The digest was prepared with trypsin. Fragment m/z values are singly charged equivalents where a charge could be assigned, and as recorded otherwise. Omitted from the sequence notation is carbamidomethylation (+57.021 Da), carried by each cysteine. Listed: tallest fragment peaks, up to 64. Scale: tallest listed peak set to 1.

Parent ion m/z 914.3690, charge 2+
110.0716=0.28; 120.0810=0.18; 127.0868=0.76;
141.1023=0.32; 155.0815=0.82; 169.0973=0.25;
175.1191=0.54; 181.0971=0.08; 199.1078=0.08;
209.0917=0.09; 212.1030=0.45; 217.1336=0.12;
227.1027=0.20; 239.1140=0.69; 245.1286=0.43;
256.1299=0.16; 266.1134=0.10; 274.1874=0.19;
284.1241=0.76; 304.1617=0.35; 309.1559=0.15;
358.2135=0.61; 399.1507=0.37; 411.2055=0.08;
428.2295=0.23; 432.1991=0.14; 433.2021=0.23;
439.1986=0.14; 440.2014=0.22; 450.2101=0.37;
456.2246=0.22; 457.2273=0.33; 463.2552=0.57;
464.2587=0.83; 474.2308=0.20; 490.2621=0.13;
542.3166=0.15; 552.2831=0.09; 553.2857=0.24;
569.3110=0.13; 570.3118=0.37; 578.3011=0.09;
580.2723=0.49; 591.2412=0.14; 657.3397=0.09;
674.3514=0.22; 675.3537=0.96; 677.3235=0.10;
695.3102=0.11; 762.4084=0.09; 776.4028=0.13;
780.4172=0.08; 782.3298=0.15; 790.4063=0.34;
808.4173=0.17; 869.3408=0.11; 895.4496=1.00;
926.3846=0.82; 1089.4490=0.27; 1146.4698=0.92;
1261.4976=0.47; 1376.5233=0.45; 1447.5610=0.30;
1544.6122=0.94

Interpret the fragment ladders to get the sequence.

The precursor at m/z 914.3690, charge 2+, has a neutral mass of 1826.723 Da.

y fragments, read from the C-terminus, starting with one water and one proton (19.018):
y1 175.1191: +156.1013 = R
y2 304.1617: +129.0426 = E
y3 433.2021: +129.0404 = E
y4 580.2723: +147.0702 = F
y6 782.3298: +202.0575 = tentatively D + S, order unknown
y8 926.3846: +144.0548 = tentatively G + S, order unknown
y9 1089.4490: +163.0644 = Y
y10 1146.4698: +57.0208 = G
y11 1261.4976: +115.0278 = D
y12 1376.5233: +115.0257 = D
y13 1447.5610: +71.0377 = A
y14 1544.6122: +97.0512 = P
From: last y ion; to: whole peptide (MH+); difference: 283.12 = tentatively P + W, order unknown

b series (read from the N-terminus; start 1.007, a proton):
b2 155.0815: +154.0742 = tentatively G + P, order unknown
b3 284.1241: +129.0426 = E

So far the sequence reads [154.0742 Da]EPADDGY[144.0548 Da][202.0575 Da]FEER, with masses in place of the unread parts.

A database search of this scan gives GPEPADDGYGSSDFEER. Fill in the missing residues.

154.0742: GP, 154.074 by calculation
144.0548: GS, 144.053 by calculation
202.0575: SD, 202.059 by calculation
The peptide's calculated mass is 1826.723 Da.

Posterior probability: 0.99
Fragment matches:
* 120.0810 = immonium F
* 127.0868 = a2
* 141.1023 = int PA-CO
* 155.0815 = b2
* 169.0973 = int PA
* 175.1191 = y1
* 199.1078 = int PE-CO
* 209.0917 = int PE-H2O
* 227.1027 = int PE
* 256.1299 = a3
* 266.1134 = b3-H2O
* 284.1241 = b3
* 304.1617 = y2
* 399.1507 = int PADD
* 433.2021 = y3
* 580.2723 = y4
* 782.3298 = y6
* 926.3846 = y8
* 1089.4490 = y9
* 1146.4698 = y10
* 1261.4976 = y11
* 1376.5233 = y12
* 1447.5610 = y13
* 1544.6122 = y14